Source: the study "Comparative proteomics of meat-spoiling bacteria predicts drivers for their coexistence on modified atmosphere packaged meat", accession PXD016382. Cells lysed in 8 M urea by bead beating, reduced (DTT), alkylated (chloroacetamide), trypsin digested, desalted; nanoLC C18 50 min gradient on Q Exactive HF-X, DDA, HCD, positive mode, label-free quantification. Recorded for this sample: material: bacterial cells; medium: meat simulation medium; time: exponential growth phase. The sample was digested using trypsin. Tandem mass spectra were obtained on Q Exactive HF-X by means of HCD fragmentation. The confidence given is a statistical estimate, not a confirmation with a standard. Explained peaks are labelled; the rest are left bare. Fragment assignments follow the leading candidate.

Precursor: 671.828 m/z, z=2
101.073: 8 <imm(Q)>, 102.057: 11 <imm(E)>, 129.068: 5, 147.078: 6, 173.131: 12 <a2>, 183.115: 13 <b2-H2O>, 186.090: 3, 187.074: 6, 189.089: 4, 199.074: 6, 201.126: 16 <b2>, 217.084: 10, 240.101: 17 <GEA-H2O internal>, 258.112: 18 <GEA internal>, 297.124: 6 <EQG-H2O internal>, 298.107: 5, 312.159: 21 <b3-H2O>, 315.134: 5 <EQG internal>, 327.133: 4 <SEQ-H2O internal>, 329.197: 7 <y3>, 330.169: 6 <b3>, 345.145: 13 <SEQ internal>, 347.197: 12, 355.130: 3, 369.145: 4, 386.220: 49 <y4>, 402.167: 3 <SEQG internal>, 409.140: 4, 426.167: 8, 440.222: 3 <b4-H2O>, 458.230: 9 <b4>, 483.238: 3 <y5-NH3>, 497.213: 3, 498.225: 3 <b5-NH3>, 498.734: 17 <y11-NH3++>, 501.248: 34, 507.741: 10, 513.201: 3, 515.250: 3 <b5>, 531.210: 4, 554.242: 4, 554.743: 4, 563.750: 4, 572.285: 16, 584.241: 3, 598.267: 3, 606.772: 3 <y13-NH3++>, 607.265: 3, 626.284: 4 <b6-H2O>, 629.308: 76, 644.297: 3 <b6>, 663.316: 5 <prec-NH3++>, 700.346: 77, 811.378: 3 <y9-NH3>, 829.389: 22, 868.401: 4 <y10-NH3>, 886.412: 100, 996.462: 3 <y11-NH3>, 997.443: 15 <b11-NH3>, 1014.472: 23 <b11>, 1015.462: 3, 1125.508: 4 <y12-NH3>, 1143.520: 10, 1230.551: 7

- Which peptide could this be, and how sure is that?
  LSEQGEAGANGGPR
Confidence: 99%

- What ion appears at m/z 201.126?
  The signal at m/z 201.126 is annotated b2: the first 2 residues (LS), charge 1+.